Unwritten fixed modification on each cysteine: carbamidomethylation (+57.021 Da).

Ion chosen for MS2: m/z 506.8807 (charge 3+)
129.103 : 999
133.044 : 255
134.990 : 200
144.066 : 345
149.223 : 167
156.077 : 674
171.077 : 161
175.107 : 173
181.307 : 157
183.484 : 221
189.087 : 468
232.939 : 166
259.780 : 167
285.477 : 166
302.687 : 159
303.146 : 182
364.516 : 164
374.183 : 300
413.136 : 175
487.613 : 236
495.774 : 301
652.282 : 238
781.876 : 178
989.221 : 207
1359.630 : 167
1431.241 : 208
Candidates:
1) DTCEHSSEAKAFH (0.90)
Calculated mass: 1517.6205 Da; Precursor error: -0.2 ppm; Share of listed intensity explained: 27%; Bonds covered: 3 of 12; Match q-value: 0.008; Protein's organism: Trichoplusia ni; Order not shown by the fragments: D1-K10
Ion assignments: immonium C(cam) (133.044), y1 (156.077), a2 (189.087), y2 (303.146), y3 (374.183)

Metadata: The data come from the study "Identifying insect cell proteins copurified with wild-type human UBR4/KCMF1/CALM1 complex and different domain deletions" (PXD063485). Organism: Trichoplusia ni. Experimental condition: strain: High Five cells; material: purified recombinant human UBR4/KCMF1/CALM1 complex with copurified insect proteins; extract: HisTrap affinity and size-exclusion purification. Digestion of the proteins employed Asp-N. The measurements used Orbitrap Exploris 480 as the mass spectrometer and HCD for fragmentation.